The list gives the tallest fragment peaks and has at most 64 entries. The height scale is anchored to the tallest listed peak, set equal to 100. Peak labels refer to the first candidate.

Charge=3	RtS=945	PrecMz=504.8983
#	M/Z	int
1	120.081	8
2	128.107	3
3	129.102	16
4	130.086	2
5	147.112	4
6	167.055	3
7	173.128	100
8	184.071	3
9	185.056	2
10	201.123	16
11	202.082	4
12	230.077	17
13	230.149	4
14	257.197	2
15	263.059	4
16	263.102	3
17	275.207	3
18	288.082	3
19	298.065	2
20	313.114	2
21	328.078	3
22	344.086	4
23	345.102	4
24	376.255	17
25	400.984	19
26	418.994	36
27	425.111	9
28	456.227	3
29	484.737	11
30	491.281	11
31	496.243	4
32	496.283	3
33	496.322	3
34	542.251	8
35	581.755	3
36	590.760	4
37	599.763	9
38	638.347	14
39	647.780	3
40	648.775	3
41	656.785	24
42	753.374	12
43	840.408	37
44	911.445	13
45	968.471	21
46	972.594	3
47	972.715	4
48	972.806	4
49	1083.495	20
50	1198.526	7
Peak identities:
| m/z | ion |
|---|---|
| 173.128 | a2 |
| 840.408 | y7 |
| 656.785 | y12++ |
| 968.471 | y9 |
| 1083.495 | y10 |
| 230.077 | internal-ND |
| 376.255 | y3 |
| 201.123 | b2 |
| 129.102 | y1-H2O |
| 638.347 | y5 |
| 911.445 | y8 |
| 753.374 | y6 |
| 491.281 | y4 |
| 484.737 | y9++ |
| 599.763 | y11++ |
| 542.251 | y10++ |
| 120.081 | imm F |
| 1198.526 | y11 |
| 230.149 | internal-TK |
| 202.082 | internal-ND-CO |
| 147.112 | y1 |
| 345.102 | internal-NDD |
| 590.760 | y11-H2O++ |
| 275.207 | y2 |
| 647.780 | y12-H2O++ |
| 288.082 | internal-DDG |
| 263.102 | internal-DF |
| 456.227 | y8++ |
| 257.197 | y2-H2O |
| 130.086 | y1-NH3 |
Peptide matches:
* TVNDDGASDFDTKK (99%)
Modified residues: none | Formula: C62H97N17O27 | Calculated monoisotopic mass: 1511.6740 Da | Matched intensity: 78% | Bonds covered: 12 of 13 | Protein match: WD40 domain-containing protein (SS50377_18519, V6LCP2) | Protein positions: 1393-1406 | Protein's organism: Spironucleus salmonicida | Measured neutral mass: 1511.673 Da | Order not fixed by the main ion series: T1-V2

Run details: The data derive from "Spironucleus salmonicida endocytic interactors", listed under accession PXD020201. In terms of species, the sample is from Spironucleus salmonicida. Conditions of this sample: extract: native anti-HA co-immunoprecipitation eluate. The digesting enzyme was trypsin. What were the spectra measured on? Orbitrap Fusion Lumos.